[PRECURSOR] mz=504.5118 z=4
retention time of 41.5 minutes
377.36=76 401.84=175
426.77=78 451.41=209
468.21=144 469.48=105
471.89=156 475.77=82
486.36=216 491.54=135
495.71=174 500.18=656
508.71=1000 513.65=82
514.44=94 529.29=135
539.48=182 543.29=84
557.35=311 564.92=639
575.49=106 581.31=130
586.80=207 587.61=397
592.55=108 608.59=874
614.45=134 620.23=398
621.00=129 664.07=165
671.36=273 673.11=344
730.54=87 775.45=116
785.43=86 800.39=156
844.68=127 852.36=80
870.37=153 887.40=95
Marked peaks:
- y8(2+), 508.71
- y10(2+), 608.59
- prec-H2O(4+), 500.18
- y9(2+), 564.92
- y11(2+), 673.11
- b5, 557.35
- b6, 671.36
- b4, 486.36
- y7(2+), 451.41
- y6(2+), 401.84
- b7, 800.39
- b4-H2O, 468.21
- b8, 887.40
- y6-NH3, 785.43
- y9(3+), 377.36
Best hit: EREAANESLNVTLQRER
Estimated probability: 0.99
PTMs: none | Precursor error: -0.5 ppm | Intensity explained: 59% | Bonds covered: 8 of 16 | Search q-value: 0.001 | Species: Pogona vitticeps | Measured neutral mass: 2014.018 Da | Stretches of unproven order: E1-A4, T12-R17

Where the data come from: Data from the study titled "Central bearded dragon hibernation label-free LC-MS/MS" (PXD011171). Source species: Pogona vitticeps. Protease used: trypsin. Spectra from Orbitrap Fusion Lumos. The fragment scans are low resolution (about ±0.5 m/z).